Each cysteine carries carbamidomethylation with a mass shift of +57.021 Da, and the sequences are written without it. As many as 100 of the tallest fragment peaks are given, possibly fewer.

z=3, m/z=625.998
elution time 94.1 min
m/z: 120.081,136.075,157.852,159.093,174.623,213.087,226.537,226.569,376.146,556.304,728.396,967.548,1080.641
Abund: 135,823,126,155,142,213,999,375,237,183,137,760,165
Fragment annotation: y(4) 556.304, y(8) 967.548, y(9) 1080.641, y(12) 2+ 728.396, internal-PD 213.087, immonium Y 136.075
Interpretation: VGYTPDYIGLLQHIMR
Est. probability: 90%
Alternatives: none found
PTMs: none
Formula: C86H134N22O23S
Matched intensity: 51%
Bonds covered: 4 of 15
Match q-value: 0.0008
Protein: Clathrin heavy chain (FOMPIDRAFT_98027, S8FRR9)
Position in protein: 513-528
Stretches of unproven order: V1-T4, P5-Y7, G9-Q12, H13-R16

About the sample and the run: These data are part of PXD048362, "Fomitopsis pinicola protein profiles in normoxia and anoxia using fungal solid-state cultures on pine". Species: Fomitopsis pinicola. Proteolytic enzyme: trypsin. Measurements were performed with Orbitrap Exploris 480 as the instrument.